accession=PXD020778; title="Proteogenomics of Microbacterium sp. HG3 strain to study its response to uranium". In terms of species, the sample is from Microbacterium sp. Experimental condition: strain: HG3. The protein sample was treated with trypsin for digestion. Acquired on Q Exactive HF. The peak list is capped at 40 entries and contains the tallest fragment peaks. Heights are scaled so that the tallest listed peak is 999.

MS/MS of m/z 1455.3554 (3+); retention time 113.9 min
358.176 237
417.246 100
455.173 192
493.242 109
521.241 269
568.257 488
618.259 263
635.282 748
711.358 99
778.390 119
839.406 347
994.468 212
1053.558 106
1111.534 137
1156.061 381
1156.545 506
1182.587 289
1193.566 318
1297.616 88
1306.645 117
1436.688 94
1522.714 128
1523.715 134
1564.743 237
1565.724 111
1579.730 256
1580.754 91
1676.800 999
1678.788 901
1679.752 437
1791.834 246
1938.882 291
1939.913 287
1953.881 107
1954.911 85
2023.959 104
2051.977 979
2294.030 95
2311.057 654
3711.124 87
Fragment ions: internal-PPY = 358.176, y3 = 417.246, b4 = 455.173, internal-PPYY = 521.241, b5 = 568.257, internal-PPYYN = 635.282, y5 = 711.358, b7 = 778.390, y6 = 839.406, y8 = 1053.558, y19++ = 1156.061, y9 = 1182.587, y10 = 1297.616, y12 = 1522.714, y12 M+1 = 1523.715, y13 = 1579.730, y14 = 1676.800, y16 = 1953.881, y34++ = 2023.959, y19-NH3 = 2294.030, y19 = 2311.057
Best match: DAMHIPISDAQLEENP(+15.99)YLPPYYNPGPQDETIQYMLER
Estimated confidence: moderate, 75%
Could also be: DAMHIP(+15.99)ISDAQLEENPYLPPYYNPGPQDETIQYMLER - very low, 5%
Positional isomers that this scan does not fully resolve.